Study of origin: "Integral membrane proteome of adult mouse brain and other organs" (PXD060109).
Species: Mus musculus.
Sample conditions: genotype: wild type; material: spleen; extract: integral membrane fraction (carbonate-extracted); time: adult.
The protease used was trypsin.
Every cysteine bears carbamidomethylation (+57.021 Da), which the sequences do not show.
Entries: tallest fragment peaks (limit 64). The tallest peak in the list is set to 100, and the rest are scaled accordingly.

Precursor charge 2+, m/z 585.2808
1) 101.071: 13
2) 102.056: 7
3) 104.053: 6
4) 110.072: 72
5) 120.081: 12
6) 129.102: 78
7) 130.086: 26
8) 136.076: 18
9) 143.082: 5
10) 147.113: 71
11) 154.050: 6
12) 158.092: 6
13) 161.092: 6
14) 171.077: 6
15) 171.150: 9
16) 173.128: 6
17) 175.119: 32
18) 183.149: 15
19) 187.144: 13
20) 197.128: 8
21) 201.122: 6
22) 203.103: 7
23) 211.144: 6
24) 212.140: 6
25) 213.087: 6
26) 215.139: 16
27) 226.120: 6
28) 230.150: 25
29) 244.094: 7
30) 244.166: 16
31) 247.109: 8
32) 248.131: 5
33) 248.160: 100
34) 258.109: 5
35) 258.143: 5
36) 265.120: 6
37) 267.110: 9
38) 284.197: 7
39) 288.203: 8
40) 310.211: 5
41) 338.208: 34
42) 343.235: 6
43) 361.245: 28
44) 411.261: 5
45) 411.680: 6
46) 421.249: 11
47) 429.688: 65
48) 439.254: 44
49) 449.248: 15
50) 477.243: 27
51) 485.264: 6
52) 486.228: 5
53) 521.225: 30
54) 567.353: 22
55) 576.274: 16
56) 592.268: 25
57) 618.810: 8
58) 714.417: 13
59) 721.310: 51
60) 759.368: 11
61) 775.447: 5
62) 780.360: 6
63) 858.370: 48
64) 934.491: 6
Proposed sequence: (fo)-LGIHEDSTNR (prob. 80%)
Measured neutral mass: 1168.547 Da
Labelled peaks: 110.07 imm H, 429.69 y7^2+, 721.31 y6, 858.37 y7, 175.12 y1, 477.24 y4, 592.27 y5, 576.27 precursor-H2O^2+, 449.25 b4, 102.06 imm E, 284.20 a3, 780.36 b7, 158.09 y1-NH3, 486.23 y8^2+